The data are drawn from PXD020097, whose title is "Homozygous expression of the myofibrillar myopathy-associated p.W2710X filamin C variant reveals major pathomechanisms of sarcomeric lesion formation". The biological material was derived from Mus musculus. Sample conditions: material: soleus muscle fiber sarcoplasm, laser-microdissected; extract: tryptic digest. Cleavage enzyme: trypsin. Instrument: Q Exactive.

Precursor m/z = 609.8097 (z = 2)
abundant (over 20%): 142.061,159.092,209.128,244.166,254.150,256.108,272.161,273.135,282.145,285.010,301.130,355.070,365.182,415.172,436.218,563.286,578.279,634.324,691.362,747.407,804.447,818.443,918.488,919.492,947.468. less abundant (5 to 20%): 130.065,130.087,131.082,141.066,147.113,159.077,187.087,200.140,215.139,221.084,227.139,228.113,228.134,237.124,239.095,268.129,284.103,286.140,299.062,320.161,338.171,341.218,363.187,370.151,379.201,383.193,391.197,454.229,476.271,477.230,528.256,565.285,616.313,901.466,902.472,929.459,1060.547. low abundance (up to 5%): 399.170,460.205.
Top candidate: [+57.0215]-GWNILTNSEK
Confidence: low, 55%
Neutral mass: 1217.605 Da
Peaks accounted for: y1-17 = 130.087; y1 = 147.113; imm. W = 159.092; a2 = 273.135; b2 = 301.130; internal NIL = 341.218; y3 = 363.187; b3 = 415.172; y4-17 = 460.205; y4 = 477.230; b4 = 528.256; y5 = 578.279; y6 = 691.362; y7 = 804.447; y8-17 = 901.466; y8 = 918.488